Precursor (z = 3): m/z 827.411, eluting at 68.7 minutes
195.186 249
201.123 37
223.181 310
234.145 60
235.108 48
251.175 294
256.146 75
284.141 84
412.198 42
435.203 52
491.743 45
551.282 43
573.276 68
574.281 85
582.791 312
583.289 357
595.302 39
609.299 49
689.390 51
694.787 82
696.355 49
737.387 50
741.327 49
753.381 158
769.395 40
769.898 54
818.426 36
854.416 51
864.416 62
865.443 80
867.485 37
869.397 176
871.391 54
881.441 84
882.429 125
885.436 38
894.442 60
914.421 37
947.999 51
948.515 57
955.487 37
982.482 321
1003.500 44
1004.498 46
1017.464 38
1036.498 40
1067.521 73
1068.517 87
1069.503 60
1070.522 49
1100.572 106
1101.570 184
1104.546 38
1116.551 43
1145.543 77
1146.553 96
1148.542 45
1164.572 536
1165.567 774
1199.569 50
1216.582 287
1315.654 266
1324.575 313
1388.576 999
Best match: KAFC[Carbamidomethyl]SFQIYAVPWQGTM[Oxidation]TLSK selected as M+1
Confidence: fairly confident
Chemical formula: C114H171N27O31S2
Measured neutral mass: 2479.211 Da (M+1 peak)
Residues the ladder does not order: K1-Q7, T16-L19, S20-K21
Peak annotations: 1165.567 [y10 13C], 1164.572 [y10], 583.289 [y10(2+) 13C], 982.482 [b8], 582.791 [y10(2+)], 1216.582 [b10], 1315.654 [b11], 1101.570 [y10-CH4SO 13C], 869.397 [b7], 753.381 [y7], 1100.572 [y10-CH4SO], 1146.553 [y10-H2O], 1068.517 [y9 13C], 574.281 [y10-NH3(2+)], 881.441 [y8], 1145.543 [b9], 1067.521 [y9], 573.276 [b9(2+)], 864.416 [y8-NH3], 234.145 [y2], 435.203 [b7(2+)], 696.355 [y6], 491.743 [b8(2+)], 412.198 [int(PWQ)]

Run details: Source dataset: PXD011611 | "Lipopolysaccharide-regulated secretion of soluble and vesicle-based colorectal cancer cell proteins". Species of origin: Homo sapiens. Enzyme: trypsin. Spectra were acquired by HCD fragmentation; the instrument was Q Exactive.